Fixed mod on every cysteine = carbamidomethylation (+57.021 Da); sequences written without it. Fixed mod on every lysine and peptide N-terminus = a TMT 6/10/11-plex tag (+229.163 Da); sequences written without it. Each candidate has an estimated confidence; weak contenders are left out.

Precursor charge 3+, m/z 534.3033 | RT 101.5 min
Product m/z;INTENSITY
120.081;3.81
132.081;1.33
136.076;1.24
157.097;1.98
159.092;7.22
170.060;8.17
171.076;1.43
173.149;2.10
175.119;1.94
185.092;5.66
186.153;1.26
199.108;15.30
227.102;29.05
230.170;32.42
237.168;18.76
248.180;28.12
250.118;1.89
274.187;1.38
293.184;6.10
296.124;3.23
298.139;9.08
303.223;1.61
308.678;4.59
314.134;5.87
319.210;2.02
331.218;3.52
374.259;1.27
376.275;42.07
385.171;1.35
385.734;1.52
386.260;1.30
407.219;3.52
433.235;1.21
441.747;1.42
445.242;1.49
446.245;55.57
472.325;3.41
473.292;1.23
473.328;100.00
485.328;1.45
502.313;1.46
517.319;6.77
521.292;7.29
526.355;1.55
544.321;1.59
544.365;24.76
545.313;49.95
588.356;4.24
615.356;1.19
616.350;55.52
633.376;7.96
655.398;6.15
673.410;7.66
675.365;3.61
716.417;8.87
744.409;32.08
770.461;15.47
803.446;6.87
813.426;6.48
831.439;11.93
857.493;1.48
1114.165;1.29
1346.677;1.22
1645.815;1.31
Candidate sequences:
1. TDVAQSPEAPK, 99%
Modifications: only the fixed ones
Molecular formula: C64[13C]8H119N15[15N]2O23
Matched intensity: 83%
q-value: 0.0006
Protein match: Ribosome-binding protein 1 (RRBP1, Q9P2E9)
Order taken from the database: none
Fragment matches: 157.097 int. SP-CO | 185.092 int. SP | 199.108 int. PE-CO | 227.102 int. PE | 230.170 cleaved tag | 237.168 y2++ | 296.124 int. SPE-H2O | 298.139 int. PEA | 303.223 a1+ | 314.134 int. SPE | 331.218 b1+ | 376.275 y1+ | 385.171 int. SPEA | 385.734 y5++ | 446.245 b2+ | 473.328 y2+ | 517.319 a3+ | 526.355 y3-H2O+ | 544.365 y3+ | 545.313 b3+ | 588.356 a4+ | 616.350 b4+ | 655.398 y4-H2O+ | 673.410 y4+ | 716.417 a5+ | 744.409 b5+ | 770.461 y5+ | 803.446 a6+ | 813.426 b6-H2O+ | 831.439 b6+ | 857.493 y6+

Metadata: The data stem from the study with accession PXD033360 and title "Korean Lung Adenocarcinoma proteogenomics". Material from Homo sapiens was analysed. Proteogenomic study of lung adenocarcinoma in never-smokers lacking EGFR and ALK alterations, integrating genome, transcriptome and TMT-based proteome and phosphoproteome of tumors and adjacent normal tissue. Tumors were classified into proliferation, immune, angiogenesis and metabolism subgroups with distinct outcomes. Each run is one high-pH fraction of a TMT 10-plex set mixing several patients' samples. Experimental condition: material: lung tissue; clinical group: never-smoker lung adenocarcinoma without EGFR or ALK alteration; extract: tryptic peptides, high-pH reversed-phase fraction, global proteome; fraction: 1. The proteins had been digested by trypsin. Acquisition details: instrument Q Exactive, fragmentation HCD.